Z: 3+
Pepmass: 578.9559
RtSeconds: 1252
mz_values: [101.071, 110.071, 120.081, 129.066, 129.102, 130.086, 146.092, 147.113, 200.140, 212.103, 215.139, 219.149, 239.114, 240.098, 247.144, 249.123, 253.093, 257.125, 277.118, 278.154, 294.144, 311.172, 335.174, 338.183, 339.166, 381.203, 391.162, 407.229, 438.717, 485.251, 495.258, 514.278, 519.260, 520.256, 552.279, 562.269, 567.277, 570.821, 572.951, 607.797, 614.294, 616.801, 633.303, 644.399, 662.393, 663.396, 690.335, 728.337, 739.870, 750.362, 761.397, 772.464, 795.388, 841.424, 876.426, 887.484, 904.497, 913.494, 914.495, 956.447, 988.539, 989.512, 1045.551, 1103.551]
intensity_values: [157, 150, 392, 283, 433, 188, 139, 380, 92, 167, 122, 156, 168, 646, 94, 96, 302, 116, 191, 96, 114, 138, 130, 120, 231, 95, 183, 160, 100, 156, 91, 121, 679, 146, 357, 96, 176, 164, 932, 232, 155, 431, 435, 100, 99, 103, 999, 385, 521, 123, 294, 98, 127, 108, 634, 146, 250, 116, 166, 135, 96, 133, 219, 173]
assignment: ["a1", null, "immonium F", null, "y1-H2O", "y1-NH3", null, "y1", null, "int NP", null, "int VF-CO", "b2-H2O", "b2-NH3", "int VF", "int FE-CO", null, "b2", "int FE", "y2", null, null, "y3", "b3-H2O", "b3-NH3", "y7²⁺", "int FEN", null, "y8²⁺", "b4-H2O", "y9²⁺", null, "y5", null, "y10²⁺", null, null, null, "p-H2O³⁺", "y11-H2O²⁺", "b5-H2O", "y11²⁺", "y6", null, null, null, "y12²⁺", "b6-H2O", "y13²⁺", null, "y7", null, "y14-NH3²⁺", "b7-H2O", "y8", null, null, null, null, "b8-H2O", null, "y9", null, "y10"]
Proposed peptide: QQVFENIDKNPSGMK
Confidence in the match: near certain, 99%
Alternatives: none found
Molecular formula: C74H119N21O25S | Calculated monoisotopic mass: 1733.8407 Da | Matched intensity: 75% | Backbone bonds with an ion: 12 of 14 | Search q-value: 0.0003 | Taxon: Cellulophaga lytica | Neutral mass: 1733.846 Da

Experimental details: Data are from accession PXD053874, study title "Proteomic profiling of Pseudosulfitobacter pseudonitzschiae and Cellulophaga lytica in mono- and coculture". The study covers Cellulophaga lytica and Pseudosulfitobacter pseudonitzschiae. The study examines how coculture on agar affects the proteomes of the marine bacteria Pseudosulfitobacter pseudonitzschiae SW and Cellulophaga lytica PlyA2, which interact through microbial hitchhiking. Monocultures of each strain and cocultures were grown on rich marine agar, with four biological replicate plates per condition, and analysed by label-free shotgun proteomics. The sample: material: cells from agar colonies; medium: RMAR agar (1.2% agar). Digestion protease: trypsin. For these measurements the instrument was Orbitrap Exploris 480 and fragmentation was done by HCD.